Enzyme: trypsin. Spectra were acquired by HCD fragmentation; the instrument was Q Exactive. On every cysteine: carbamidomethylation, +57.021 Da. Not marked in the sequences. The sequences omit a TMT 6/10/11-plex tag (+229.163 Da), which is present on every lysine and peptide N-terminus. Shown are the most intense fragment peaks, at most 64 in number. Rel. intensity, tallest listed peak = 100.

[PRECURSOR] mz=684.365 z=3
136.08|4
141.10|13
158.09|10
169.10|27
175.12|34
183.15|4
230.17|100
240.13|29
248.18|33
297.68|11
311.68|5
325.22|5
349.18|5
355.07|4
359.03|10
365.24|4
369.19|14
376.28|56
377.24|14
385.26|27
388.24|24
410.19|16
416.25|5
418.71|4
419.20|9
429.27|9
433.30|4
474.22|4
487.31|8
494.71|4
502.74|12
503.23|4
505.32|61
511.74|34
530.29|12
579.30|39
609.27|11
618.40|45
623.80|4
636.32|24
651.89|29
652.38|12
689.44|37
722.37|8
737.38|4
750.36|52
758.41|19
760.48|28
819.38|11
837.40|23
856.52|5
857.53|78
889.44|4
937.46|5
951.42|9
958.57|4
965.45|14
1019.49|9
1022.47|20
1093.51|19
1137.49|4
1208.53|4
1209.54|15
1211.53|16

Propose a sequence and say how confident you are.
FSDGNSQGATPAAIEK (99%)

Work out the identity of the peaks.
230.17,whole tag
857.53,y6
505.32,y2
376.28,y1
750.36,b5
618.40,y3
579.30,b3
689.44,y4
240.13,internal PAA
760.48,y5
169.10,internal PA
636.32,b4
837.40,b6
1022.47,b8
1093.51,b9
965.45,b7
377.24,b1
141.10,internal PA-28
819.38,b6-18
429.27,y6^2+
487.31,y2-18
937.46,a7
958.57,y7

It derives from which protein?
Collagen alpha-1(VI) chain (COL6A1, P12109), residues 942 to 957.

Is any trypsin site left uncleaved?
Zero.